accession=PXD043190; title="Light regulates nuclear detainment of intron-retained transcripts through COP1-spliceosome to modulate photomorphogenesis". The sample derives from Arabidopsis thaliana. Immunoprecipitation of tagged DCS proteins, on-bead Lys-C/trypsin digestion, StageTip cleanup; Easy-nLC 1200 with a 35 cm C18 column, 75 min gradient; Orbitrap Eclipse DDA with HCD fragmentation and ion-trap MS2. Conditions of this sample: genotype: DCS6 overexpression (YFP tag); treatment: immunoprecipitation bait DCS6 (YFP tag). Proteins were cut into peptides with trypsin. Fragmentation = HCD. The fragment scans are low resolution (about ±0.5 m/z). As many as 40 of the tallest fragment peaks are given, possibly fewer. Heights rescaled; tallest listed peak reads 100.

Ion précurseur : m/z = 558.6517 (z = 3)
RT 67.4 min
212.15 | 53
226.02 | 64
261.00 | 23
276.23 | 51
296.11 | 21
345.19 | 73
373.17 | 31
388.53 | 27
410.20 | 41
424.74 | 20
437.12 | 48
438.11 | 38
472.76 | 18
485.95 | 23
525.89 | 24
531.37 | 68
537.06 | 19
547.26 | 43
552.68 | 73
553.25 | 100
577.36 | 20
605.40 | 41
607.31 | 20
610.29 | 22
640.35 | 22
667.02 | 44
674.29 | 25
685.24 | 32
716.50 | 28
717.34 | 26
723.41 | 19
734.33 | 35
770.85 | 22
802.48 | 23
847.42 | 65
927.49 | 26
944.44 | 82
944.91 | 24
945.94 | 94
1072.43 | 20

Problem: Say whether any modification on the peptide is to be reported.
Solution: Yes, the peptide carries oxidation on M5.

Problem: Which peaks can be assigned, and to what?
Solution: y3 (345.19), y5 (605.40), y6 (734.33), y7 (847.42), y7^2 (424.74), y8 (944.44), y8^2 (472.76), y9^2 (537.06), y10^2 (610.29), y11^2 (667.02), y12^2 (716.50), y8-17 (927.49), b2-17 (226.02), parent-18^3 (552.68)

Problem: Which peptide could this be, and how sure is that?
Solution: QNVIM(ox)KPIEFLLGR (99%)